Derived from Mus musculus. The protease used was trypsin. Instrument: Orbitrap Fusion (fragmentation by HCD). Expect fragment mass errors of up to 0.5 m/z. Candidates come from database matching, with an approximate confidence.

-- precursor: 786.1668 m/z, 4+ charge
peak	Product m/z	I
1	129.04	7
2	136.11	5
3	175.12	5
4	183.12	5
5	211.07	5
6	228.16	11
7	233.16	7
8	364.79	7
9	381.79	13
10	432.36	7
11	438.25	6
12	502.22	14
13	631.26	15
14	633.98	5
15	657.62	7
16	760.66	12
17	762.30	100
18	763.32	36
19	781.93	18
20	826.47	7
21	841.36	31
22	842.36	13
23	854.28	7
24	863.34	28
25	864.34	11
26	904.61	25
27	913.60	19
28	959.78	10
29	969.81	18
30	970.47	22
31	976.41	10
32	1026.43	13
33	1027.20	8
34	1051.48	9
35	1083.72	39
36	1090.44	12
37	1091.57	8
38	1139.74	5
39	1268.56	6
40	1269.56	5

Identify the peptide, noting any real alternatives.
LRETMPLPLKNQDDSSLLNLTPYPMVR
Estimated confidence: secure, 99%

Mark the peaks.
y(1)	175.12
y(4)	502.22
y(6)	762.30
y(6)^2	381.79
y(7)	863.34
y(7)^2	432.36
y(8)	976.41
y(9)	1090.44
b(5)	631.26
b(6)^2	364.79
b(7)	841.36
b(9)	1051.48
b(16)^2	913.60
b(17)^2	970.47
b(18)^2	1026.43
b(19)^2	1083.72
b(20)^3	760.66
b(16)-H2O^2	904.61
precursor-H2O^4	781.93
imm Y	136.11
y(6) isotope	763.32
b(7) isotope	842.36
y(7) isotope	864.34
y(9) isotope	1091.57

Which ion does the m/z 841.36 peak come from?
The peak at m/z 841.36 belongs to b(7), i.e. the first 7 residues (LRETMPL), charge 1+.

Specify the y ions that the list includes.
y1, y4, y6, y7, y8 and y9.